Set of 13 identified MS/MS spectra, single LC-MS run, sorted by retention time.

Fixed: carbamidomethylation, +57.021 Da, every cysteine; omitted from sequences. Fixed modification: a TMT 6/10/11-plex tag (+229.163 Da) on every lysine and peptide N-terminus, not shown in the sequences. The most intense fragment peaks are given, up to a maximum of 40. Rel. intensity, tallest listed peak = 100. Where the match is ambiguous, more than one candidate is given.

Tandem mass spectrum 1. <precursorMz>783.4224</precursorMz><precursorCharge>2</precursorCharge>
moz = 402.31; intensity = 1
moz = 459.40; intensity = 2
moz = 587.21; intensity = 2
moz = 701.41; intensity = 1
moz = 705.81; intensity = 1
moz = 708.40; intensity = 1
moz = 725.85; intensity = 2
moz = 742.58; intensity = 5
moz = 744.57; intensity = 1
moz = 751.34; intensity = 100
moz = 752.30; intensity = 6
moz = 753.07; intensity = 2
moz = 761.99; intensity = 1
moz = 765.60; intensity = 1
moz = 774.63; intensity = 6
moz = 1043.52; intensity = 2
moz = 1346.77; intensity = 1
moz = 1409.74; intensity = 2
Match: ATGQGGVNEM[Oxidation]K [0.90]
Modifications: oxidation on M10 | From protein: Actin binding protein (PAPYR_10646, A0ABQ8U8B9) | Observed mass: 1564.830 Da
Matched peaks: {"402.31": "b2", "701.41": "b6", "774.63": "parent-H2O²⁺", "1043.52": "b9"}

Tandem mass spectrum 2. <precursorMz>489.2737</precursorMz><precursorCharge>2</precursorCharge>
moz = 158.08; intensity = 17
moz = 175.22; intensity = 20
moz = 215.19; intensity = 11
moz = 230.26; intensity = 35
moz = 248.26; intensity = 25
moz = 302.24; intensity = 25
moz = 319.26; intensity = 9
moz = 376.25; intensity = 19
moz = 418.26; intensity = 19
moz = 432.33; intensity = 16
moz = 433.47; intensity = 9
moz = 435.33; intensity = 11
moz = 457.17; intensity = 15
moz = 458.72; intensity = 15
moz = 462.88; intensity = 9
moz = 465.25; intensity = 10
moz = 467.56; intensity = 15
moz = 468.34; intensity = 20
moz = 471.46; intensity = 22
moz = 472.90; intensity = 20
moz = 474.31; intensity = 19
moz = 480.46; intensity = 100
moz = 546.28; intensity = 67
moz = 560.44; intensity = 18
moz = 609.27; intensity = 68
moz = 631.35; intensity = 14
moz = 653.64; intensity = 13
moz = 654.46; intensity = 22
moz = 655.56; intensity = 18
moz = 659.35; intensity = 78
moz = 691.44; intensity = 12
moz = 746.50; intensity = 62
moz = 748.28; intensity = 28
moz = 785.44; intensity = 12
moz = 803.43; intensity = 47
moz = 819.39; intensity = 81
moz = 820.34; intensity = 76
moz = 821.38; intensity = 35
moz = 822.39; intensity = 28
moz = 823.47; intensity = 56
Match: GMQLSGR [0.99]
Modifications: only the fixed ones | From protein: Uncharacterized protein (PAPYR_3657, A0ABQ8UM59) | Observed mass: 976.533 Da
Matched peaks: {"158.08": "y1-NH3", "175.22": "y1", "215.19": "y2-NH3", "302.24": "y3-NH3", "319.26": "y3", "418.26": "b2", "432.33": "y4", "480.46": "parent-H2O²⁺", "546.28": "b3", "560.44": "y5", "659.35": "b4", "691.44": "y6", "746.50": "b5", "785.44": "b6-H2O", "803.43": "b6"}

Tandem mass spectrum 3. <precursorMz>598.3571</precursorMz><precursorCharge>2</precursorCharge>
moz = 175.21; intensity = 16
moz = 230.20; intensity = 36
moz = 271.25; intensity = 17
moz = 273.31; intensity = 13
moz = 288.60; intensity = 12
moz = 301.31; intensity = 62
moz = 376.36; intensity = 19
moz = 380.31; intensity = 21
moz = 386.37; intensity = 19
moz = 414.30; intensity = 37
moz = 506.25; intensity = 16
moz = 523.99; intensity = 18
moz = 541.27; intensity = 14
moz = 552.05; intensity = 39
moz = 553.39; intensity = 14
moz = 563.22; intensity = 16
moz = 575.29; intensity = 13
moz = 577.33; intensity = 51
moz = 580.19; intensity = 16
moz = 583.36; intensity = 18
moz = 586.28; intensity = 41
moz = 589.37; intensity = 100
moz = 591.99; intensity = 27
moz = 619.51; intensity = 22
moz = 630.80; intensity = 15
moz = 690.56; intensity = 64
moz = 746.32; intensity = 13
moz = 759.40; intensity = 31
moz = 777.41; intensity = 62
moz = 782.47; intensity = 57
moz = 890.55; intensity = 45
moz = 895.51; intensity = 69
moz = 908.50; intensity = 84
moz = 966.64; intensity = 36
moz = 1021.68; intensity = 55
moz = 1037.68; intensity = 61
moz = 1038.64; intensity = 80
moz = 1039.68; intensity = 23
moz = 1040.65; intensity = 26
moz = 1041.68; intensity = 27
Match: AIYLSMLR [0.99]
Modifications: only the fixed ones | From protein: Uncharacterized protein (PAPYR_8975, A0ABQ8U9G1) | Observed mass: 1194.700 Da
Matched peaks: {"175.21": "y1", "271.25": "y2-NH3", "273.31": "a1", "301.31": "b1", "386.37": "a2", "414.30": "b2", "506.25": "y4", "577.33": "b3", "589.37": "parent-H2O²⁺", "619.51": "y5", "690.56": "b4", "759.40": "b5-H2O", "777.41": "b5", "782.47": "y6", "890.55": "b6-H2O", "895.51": "y7", "908.50": "b6", "1021.68": "b7"}

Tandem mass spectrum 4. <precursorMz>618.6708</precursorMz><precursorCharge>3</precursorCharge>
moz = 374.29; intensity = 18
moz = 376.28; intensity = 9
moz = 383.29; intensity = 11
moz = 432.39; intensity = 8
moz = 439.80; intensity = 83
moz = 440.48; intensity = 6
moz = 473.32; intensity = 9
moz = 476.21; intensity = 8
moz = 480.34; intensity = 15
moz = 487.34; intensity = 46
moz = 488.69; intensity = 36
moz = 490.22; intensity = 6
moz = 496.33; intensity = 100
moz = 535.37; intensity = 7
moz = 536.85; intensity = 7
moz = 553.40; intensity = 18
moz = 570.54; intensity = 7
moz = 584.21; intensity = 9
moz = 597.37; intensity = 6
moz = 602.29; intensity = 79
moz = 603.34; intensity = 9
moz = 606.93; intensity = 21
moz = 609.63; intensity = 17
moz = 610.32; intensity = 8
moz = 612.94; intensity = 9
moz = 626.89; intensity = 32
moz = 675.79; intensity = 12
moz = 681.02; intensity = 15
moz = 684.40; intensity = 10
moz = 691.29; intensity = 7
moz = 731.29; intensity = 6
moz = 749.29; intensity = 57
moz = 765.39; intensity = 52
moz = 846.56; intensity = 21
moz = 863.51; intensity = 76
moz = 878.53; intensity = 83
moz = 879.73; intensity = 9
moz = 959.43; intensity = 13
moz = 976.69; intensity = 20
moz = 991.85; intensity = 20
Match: ATVTYIINFDPNTR [0.90]
Modifications: only the fixed ones | From protein: Uncharacterized protein (PAPYR_6470, A0ABQ8UKE6) | Observed mass: 1852.991 Da
Matched peaks: {"374.29": "a2", "432.39": "y7²⁺", "473.32": "a3", "487.34": "y4", "488.69": "y8²⁺", "496.33": "b7²⁺", "553.40": "b8²⁺", "584.21": "y5-H2O or b4-H2O", "602.29": "y5 or b4", "612.94": "parent-H2O³⁺", "626.89": "y10²⁺ or b9²⁺", "684.40": "b10²⁺", "731.29": "y6-H2O", "749.29": "y6", "765.39": "b5", "863.51": "y7", "878.53": "b6", "959.43": "y8-NH3", "976.69": "y8"}

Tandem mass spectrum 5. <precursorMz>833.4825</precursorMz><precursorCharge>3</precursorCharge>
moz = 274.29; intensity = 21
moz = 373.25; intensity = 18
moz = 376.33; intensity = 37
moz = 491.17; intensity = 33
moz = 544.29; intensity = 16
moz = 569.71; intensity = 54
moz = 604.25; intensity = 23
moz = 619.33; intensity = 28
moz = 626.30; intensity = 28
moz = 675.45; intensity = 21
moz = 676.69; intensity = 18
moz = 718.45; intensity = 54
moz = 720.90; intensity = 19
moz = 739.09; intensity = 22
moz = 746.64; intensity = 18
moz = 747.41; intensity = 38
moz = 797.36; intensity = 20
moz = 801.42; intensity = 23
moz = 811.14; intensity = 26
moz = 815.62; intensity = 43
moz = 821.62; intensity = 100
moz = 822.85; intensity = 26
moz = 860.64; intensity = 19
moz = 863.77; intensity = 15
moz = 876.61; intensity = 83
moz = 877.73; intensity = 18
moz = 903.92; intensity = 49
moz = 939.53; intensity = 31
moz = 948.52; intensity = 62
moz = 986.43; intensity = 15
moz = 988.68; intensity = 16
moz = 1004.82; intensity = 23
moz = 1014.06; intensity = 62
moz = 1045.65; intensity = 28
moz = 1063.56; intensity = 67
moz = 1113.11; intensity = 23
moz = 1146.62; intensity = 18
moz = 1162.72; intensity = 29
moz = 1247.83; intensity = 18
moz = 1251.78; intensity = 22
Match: VTNPAVQQALTTGQLQFVVVR [0.99]
Modifications: only the fixed ones | From protein: ORC1/DEAH AAA+ ATPase domain-containing protein (PAPYR_6595, A0ABQ8UJA0) | Observed mass: 2497.426 Da
Matched peaks: {"274.29": "y2", "373.25": "y3", "544.29": "b3", "619.33": "y5", "626.30": "b10²⁺", "718.45": "b12-H2O²⁺", "747.41": "y6", "811.14": "b14-H2O²⁺", "860.64": "y7", "876.61": "b15²⁺", "939.53": "b7", "988.68": "y8", "1014.06": "b17²⁺", "1045.65": "y9", "1063.56": "b18²⁺", "1113.11": "b19²⁺", "1146.62": "y10", "1162.72": "b20²⁺", "1247.83": "y11", "1251.78": "b10"}

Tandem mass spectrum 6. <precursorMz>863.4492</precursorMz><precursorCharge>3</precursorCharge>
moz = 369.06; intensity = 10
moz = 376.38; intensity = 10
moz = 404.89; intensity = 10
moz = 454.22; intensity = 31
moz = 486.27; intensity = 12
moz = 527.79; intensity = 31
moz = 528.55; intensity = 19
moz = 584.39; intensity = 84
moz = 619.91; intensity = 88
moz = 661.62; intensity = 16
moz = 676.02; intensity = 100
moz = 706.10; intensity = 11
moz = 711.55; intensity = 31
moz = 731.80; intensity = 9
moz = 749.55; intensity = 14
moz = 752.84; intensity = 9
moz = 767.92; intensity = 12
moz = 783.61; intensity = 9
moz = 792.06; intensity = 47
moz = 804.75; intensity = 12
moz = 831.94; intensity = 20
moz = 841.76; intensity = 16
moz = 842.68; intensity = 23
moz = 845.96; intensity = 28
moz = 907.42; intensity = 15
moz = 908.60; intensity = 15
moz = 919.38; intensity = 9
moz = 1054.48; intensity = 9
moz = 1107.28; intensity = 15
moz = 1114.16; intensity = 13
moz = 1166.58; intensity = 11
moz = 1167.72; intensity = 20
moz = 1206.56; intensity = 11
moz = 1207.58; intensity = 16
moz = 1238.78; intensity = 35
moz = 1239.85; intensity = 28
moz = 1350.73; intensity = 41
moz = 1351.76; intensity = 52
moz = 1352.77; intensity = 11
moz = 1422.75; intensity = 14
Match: GAQGPPAVFLAPSPGGGFVSAMGMR [0.90]
Modifications: only the fixed ones | From protein: Uncharacterized protein (PAPYR_5637, A0ABQ8UMV8) | Observed mass: 2587.326 Da
Matched peaks: {"376.38": "y7²⁺", "404.89": "b7²⁺", "486.27": "b3", "527.79": "b9²⁺", "619.91": "b11²⁺", "676.02": "y14²⁺", "711.55": "y15²⁺", "767.92": "y16²⁺", "841.76": "y17²⁺", "845.96": "b17²⁺", "907.42": "b8", "919.38": "b18²⁺", "1054.48": "b9", "1107.28": "y23-H2O²⁺", "1166.58": "y12", "1167.72": "b10", "1207.58": "b24²⁺", "1238.78": "b11", "1239.85": "b11 isotope", "1350.73": "y14", "1422.75": "b13"}

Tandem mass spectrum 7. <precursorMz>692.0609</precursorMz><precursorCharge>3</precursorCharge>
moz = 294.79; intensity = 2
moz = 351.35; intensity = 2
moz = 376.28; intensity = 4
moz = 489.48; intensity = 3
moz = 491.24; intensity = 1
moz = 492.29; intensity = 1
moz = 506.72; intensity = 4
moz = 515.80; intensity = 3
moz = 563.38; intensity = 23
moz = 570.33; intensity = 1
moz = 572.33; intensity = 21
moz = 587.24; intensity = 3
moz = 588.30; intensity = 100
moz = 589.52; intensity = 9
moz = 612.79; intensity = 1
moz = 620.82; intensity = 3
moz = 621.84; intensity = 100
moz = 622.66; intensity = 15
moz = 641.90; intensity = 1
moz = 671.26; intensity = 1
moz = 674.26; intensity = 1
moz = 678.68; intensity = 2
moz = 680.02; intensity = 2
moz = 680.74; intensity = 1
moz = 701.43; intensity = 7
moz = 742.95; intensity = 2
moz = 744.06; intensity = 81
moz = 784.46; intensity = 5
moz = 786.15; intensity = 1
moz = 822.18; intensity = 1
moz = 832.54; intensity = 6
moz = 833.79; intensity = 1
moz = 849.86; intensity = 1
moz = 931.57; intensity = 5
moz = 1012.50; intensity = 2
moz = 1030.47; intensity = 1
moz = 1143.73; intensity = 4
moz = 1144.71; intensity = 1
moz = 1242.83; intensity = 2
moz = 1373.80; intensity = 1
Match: GVVWEETIVMLPDK [0.99]
Modifications: only the fixed ones | Observed mass: 2073.161 Da
Matched peaks: {"294.79": "y3²⁺", "376.28": "y1", "506.72": "b7-H2O²⁺", "515.80": "b7²⁺", "563.38": "b8-H2O²⁺", "572.33": "b8²⁺", "588.30": "y3", "621.84": "b9²⁺", "701.43": "y4", "744.06": "b11²⁺", "832.54": "y5", "931.57": "y6", "1143.73": "b8", "1144.71": "b8 isotope", "1242.83": "b9", "1373.80": "b10"}

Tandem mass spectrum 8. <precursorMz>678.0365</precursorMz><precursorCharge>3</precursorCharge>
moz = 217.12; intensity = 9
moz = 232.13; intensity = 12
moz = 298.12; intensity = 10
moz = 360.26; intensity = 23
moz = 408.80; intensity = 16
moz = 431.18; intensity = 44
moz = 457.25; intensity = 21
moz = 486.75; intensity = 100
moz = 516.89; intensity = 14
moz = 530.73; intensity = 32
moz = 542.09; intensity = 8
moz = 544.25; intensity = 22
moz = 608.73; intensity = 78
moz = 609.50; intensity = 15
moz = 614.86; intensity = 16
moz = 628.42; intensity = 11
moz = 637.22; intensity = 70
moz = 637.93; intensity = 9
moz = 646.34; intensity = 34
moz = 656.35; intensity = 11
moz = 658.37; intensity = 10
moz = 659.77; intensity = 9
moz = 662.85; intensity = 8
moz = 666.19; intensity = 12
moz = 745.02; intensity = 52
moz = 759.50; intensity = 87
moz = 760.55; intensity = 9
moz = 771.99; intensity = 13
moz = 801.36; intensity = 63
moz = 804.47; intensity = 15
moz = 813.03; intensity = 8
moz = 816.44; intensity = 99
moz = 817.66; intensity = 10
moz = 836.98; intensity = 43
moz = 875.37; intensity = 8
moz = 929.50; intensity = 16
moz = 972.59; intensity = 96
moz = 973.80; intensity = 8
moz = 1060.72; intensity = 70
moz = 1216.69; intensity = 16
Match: ITAMIGPFPAEMLAQGR [0.99]
Modifications: only the fixed ones | From protein: Serine/threonine-protein kinase ppk5 (PAPYR_9378, A0ABQ8U8J0) | Observed mass: 2031.088 Da
Matched peaks: {"232.13": "y2", "360.26": "y3", "408.80": "b6²⁺", "431.18": "y4", "486.75": "y9²⁺", "530.73": "b8²⁺", "544.25": "y5", "608.73": "y11²⁺", "614.86": "b10²⁺", "628.42": "b4-H2O or y12-H2O²⁺", "637.22": "y12²⁺", "646.34": "b4", "658.37": "y6-NH3", "745.02": "b12²⁺", "759.50": "b5 or y14²⁺", "801.36": "b13²⁺", "804.47": "y7", "816.44": "b6", "836.98": "b14²⁺", "875.37": "y8", "929.50": "b16²⁺", "972.59": "y9", "1060.72": "b8", "1216.69": "y11"}

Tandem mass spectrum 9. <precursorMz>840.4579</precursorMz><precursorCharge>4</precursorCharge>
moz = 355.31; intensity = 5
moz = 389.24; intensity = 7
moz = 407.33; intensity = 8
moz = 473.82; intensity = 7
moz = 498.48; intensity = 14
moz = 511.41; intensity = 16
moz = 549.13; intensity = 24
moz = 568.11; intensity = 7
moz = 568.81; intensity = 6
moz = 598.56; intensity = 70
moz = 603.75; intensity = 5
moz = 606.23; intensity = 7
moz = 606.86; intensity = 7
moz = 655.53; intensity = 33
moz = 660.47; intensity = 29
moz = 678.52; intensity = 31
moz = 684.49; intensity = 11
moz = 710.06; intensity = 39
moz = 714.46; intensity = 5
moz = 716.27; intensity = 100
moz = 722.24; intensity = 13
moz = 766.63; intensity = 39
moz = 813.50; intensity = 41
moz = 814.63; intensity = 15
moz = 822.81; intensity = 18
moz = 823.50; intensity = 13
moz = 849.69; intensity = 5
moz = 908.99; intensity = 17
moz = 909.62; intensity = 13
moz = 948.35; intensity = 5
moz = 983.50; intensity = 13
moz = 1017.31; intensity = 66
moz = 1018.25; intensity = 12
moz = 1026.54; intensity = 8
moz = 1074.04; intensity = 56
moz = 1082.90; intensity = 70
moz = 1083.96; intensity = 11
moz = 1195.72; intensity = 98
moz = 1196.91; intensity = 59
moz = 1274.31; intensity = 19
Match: VAHACLNPGGIVILGDFSIPDGLPQAQLTR [0.90]
Modifications: only the fixed ones | From protein: Uncharacterized protein (PAPYR_5081, A0ABQ8UQP4) | Observed mass: 3357.802 Da
Matched peaks: {"389.24": "y3", "407.33": "y7²⁺", "498.48": "b7²⁺", "598.56": "y11²⁺", "603.75": "b10²⁺", "660.47": "b11²⁺", "710.06": "b12²⁺", "716.27": "y6", "766.63": "b13²⁺", "813.50": "y7", "814.63": "y7 isotope", "822.81": "b14²⁺", "908.99": "b16²⁺", "983.50": "y9", "1017.31": "b18-H2O²⁺", "1026.54": "b18²⁺", "1082.90": "b19²⁺", "1195.72": "y11", "1196.91": "y11 isotope"}

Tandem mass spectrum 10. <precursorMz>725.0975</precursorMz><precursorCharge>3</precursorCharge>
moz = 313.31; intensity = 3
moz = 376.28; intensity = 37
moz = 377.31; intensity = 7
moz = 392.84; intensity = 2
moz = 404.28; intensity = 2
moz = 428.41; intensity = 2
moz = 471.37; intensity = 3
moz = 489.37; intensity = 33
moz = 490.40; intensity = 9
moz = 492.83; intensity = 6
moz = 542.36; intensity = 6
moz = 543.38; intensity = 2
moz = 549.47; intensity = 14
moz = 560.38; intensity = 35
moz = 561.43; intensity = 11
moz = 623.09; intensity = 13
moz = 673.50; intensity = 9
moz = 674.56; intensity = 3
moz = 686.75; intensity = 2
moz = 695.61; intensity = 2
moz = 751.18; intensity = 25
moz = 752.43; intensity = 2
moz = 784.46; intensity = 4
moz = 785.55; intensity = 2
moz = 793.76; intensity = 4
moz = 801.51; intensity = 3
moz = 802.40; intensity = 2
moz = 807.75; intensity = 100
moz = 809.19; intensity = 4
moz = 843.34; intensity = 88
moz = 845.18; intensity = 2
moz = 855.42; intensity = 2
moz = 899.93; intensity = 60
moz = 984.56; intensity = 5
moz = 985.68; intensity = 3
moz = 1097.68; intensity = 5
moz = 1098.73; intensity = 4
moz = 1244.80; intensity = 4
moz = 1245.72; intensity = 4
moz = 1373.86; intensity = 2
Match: NNINVAELFQQIAIK [0.99]
Modifications: only the fixed ones | From protein: Ras-related protein Rab-5C (PAPYR_1535, A0ABQ8UWB4) | Observed mass: 2172.271 Da
Matched peaks: {"376.28": "y1", "377.31": "y1 isotope", "471.37": "y2-H2O", "489.37": "y2", "490.40": "y2 isotope", "492.83": "b7²⁺", "542.36": "y3-H2O", "549.47": "b8²⁺", "560.38": "y3", "561.43": "y3 isotope", "623.09": "b9²⁺", "673.50": "y4", "674.56": "y4 isotope", "695.61": "y10²⁺", "751.18": "b11²⁺", "784.46": "b5", "785.55": "b5 isotope", "801.51": "y5", "802.40": "y5 isotope", "807.75": "b12²⁺", "843.34": "b13²⁺", "855.42": "b6", "899.93": "b14²⁺", "984.56": "b7", "985.68": "b7 isotope", "1097.68": "b8", "1244.80": "b9", "1245.72": "b9 isotope"}

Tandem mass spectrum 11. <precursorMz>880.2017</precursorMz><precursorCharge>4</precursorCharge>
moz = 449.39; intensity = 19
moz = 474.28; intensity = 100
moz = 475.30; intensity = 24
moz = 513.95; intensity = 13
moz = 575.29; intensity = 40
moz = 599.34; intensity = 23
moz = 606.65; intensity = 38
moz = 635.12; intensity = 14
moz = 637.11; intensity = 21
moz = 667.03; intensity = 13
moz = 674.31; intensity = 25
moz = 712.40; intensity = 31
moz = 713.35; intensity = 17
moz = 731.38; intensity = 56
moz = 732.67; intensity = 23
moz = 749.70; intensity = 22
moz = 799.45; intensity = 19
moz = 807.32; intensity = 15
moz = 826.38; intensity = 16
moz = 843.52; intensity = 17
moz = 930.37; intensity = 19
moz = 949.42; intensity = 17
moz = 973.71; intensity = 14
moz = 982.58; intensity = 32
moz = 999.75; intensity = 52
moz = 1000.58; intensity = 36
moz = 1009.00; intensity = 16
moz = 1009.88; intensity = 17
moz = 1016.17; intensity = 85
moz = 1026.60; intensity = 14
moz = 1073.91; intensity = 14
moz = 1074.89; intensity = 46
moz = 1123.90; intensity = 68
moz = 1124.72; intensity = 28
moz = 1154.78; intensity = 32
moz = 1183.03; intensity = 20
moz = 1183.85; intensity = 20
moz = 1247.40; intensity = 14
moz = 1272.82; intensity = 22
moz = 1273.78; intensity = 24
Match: GAQLINAEQGGGQCTETAMVPAILFGVTPAMR [0.90]
Modifications: only the fixed ones | Observed mass: 3516.778 Da
Matched peaks: {"449.39": "b7²⁺", "474.28": "y4", "475.30": "y4 isotope", "513.95": "b8²⁺", "575.29": "y5", "599.34": "b4", "637.11": "y12²⁺", "674.31": "y6", "712.40": "b5", "731.38": "y7", "826.38": "b6", "999.75": "b18-H2O²⁺", "1026.60": "b8", "1073.91": "b19²⁺", "1123.90": "b20²⁺", "1183.03": "y23²⁺", "1272.82": "y12"}

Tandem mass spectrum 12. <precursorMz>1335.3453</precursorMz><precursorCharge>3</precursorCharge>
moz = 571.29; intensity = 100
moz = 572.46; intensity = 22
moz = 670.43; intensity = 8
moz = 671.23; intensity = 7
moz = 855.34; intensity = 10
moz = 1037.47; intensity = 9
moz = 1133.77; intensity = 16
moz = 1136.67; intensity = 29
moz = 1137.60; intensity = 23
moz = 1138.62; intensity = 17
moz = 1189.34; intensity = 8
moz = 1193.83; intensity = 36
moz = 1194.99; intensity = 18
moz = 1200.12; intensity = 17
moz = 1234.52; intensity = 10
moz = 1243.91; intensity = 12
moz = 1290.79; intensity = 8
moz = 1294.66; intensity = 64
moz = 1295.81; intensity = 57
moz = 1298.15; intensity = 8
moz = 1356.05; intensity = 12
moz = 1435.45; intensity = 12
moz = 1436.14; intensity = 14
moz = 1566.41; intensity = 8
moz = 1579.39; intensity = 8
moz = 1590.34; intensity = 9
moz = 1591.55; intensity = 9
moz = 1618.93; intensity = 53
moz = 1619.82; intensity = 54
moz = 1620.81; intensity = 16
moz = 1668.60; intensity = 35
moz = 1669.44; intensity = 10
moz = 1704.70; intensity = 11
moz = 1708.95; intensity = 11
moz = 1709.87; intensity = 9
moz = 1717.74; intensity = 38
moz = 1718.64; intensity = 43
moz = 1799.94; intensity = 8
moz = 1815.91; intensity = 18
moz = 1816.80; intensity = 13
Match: LNCGEAYVGTPQVPEENITILETLDYNAVPEGLR [0.90]
Modifications: only the fixed ones | From protein: Maspardin (PAPYR_4260, A0ABQ8UPT6) | Observed mass: 4003.014 Da
Matched peaks: {"571.29": "y5", "572.46": "y5 isotope", "670.43": "y6", "855.34": "y8", "1037.47": "b7", "1133.77": "y10", "1136.67": "b8", "1137.60": "b8 isotope", "1193.83": "y21²⁺", "1234.52": "y22-H2O²⁺", "1294.66": "b10", "1295.81": "b10 isotope", "1356.05": "y24²⁺", "1436.14": "b24²⁺", "1618.93": "b13", "1619.82": "b13 isotope", "1717.74": "b29²⁺"}

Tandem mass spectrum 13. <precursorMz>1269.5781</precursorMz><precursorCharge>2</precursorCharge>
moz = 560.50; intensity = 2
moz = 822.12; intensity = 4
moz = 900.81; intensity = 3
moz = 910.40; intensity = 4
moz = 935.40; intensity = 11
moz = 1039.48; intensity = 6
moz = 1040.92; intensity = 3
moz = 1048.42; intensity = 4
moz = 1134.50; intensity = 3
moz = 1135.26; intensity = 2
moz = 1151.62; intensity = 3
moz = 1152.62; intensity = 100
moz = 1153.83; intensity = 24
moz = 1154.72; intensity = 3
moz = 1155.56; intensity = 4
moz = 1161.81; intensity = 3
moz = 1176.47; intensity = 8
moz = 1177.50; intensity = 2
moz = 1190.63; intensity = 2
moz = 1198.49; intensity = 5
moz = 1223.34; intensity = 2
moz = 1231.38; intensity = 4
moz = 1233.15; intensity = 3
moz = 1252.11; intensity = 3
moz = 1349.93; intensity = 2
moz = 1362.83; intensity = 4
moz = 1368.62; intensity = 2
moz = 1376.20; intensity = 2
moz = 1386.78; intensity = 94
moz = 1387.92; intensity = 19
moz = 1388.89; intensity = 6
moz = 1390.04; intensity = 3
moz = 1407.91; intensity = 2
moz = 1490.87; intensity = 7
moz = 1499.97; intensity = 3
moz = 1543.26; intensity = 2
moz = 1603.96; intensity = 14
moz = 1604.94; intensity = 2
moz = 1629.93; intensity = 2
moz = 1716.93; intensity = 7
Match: TDFDSDEIPLQILDDDVDDE [0.90]
Modifications: only the fixed ones | From protein: Uncharacterized protein (PAPYR_7754, A0ABQ8UJF6) | Observed mass: 2537.142 Da
Matched peaks: {"822.12": "y7", "910.40": "b6", "935.40": "y8", "1039.48": "b7", "1048.42": "y9", "1134.50": "b8-H2O", "1152.62": "b8", "1176.47": "y10", "1177.50": "y10 isotope", "1362.83": "b10", "1368.62": "y12-H2O", "1386.78": "y12", "1387.92": "y12 isotope", "1490.87": "b11", "1603.96": "b12", "1604.94": "b12 isotope", "1716.93": "b13"}

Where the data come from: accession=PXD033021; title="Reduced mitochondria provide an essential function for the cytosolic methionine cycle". Sample species: Paratrimastix pyriformis. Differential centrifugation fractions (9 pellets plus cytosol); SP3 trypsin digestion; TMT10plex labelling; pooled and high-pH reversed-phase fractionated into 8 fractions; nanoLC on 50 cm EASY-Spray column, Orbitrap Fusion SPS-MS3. The sample: material: cells; tmt channels: differential centrifugation subcellular fractions (LOPIT). Proteolytic enzyme: trypsin. Acquired on Orbitrap Fusion with CID. Fragment masses are of low resolution, good to about 0.5 m/z.